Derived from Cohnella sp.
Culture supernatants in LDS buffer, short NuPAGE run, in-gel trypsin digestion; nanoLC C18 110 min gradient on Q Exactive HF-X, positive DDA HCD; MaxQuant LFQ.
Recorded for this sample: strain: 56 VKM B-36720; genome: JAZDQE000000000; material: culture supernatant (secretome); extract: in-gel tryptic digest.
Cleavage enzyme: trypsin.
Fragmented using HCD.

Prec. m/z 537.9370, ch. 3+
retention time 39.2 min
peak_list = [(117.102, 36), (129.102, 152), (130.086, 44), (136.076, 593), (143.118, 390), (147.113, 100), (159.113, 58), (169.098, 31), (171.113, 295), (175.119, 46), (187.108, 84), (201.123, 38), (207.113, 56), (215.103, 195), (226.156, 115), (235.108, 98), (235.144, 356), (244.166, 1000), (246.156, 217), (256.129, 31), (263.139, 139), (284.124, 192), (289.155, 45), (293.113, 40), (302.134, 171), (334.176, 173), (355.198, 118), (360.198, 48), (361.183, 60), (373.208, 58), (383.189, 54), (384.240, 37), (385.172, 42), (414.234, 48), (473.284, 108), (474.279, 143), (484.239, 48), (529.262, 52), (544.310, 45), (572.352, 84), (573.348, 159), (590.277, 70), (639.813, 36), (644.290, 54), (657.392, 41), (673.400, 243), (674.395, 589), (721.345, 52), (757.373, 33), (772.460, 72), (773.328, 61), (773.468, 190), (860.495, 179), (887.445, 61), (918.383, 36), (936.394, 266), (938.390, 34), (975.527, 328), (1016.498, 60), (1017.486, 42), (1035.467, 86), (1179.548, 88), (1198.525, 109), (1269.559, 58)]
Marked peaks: y1-H2O 129.102 | y1-NH3 130.086 | Y immonium 136.076 | a2 143.118 | y1 147.113 | b2 171.113 | y2-H2O 226.156 | y4-H2O 2+ 235.144 | y2 244.166 | b3 334.176 | internal-DLGK 414.234 | y5 544.310 | y10 2+ 590.277 | y11 2+ 639.813 | y6 657.392 | y12 2+ 721.345 | y8 887.445 | y9 1016.498 | y10 1179.548
Top candidate: VAYVYEDDLGKDPK
Posterior probability: 99%
Formula: C73H110N16O25
Calculated mass: 1610.7828 Da
Mass error: +3.9 ppm
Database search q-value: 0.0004
Order not fixed by the main ion series: V1-A2, G10-D12